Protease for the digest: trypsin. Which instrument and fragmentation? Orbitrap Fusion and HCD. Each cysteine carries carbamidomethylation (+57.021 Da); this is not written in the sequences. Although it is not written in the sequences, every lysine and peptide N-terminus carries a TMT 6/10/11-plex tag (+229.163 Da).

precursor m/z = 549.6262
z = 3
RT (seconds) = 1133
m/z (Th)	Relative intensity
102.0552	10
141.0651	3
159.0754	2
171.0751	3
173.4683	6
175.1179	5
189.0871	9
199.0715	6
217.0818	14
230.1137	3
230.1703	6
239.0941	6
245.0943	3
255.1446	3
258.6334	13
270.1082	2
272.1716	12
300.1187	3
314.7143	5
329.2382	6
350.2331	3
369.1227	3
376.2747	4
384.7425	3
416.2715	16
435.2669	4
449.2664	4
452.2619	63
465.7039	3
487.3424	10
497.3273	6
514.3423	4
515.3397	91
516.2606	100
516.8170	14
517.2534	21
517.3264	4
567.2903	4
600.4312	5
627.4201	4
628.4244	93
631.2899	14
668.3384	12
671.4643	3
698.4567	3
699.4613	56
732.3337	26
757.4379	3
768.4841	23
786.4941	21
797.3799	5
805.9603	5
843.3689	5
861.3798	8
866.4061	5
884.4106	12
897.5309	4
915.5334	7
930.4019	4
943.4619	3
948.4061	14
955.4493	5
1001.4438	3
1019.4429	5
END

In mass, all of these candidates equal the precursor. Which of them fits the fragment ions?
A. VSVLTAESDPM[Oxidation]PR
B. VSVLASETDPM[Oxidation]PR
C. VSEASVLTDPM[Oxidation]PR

B fits best. Matched b and y fragment ions: 10 for A, 16 for B and 9 for C.

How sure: confident, 99%
Marked peaks: 516.2606 (y4+) | 628.4244 (b4+) | 515.3397 (b3+) | 452.2619 (y4-CH4SO+) | 699.4613 (b5+) | 732.3337 (y6+) | 768.4841 (b6-H2O+) | 786.4941 (b6+) | 416.2715 (b2+) | 217.0818 (int. SE) | 631.2899 (y5+) | 948.4061 (y8+) | 258.6334 (y4++) | 668.3384 (y6-CH4SO+) | 884.4106 (y8-CH4SO+) | 272.1716 (y2+) | 487.3424 (a3+) | 102.0552 (imm E) | 189.0871 (int. SE-CO) | 861.3798 (y7+) | 915.5334 (b7+) | 230.1703 (cleaved tag) | 329.2382 (b1+) | 199.0715 (int. SE-H2O) | 497.3273 (b3-H2O+) | 600.4312 (a4+) | 955.4493 (y9-CH4SO+) | 797.3799 (y7-CH4SO+) | 1019.4429 (y9+) | 843.3689 (y7-H2O+) | 175.1179 (y1+) | 567.2903 (y5-CH4SO+) | 897.5309 (b7-H2O+) | 930.4019 (y8-H2O+) | 1001.4438 (y9-H2O+) | 465.7039 (y8-H2O++) | 245.0943 (int. PM[Oxidation]) | 255.1446 (y2-NH3+) | 671.4643 (a5+) | 141.0651 (int. AS-H2O) | 159.0754 (int. AS)